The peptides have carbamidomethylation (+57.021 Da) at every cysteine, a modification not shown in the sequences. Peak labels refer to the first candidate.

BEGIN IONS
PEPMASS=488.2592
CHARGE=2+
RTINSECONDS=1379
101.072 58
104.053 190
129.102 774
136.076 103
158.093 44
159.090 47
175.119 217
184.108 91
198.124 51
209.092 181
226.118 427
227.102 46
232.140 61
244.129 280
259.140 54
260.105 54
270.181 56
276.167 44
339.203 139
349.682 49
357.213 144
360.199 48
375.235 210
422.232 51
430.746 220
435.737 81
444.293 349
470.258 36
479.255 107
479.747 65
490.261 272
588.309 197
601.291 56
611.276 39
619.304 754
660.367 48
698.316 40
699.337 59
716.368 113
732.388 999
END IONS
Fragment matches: 175.119 y1; 276.167 y2; 375.235 y3; 490.261 y4; 619.304 y5; 732.388 y6; 430.746 y7^2; 244.129 b2; 357.213 b3; 158.093 y1-NH3; 259.140 y2-NH3; 422.232 y7-NH3^2; 226.118 b2-H2O; 227.102 b2-NH3; 339.203 b3-H2O; 479.255 parent-H2O^2; 479.747 parent-NH3^2
Assignment: DKLEDVTR
Confidence: confident, 99%
Mods: none | Elemental formula: C40H70N12O16 | Precursor error: +0.6 ppm | Intensity explained: 59% | Bond coverage: 7 of 7 | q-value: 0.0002 | Taxon: Marchantia polymorpha | Neutral mass: 974.504 Da

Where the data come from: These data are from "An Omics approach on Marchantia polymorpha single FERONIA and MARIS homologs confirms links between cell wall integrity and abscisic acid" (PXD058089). In terms of species, the sample is from Marchantia polymorpha. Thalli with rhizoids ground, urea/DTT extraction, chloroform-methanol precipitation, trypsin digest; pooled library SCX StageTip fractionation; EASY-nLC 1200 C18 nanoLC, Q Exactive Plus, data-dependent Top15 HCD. Proteolysis was carried out with trypsin. Instrument = Q Exactive Plus; fragmentation = HCD.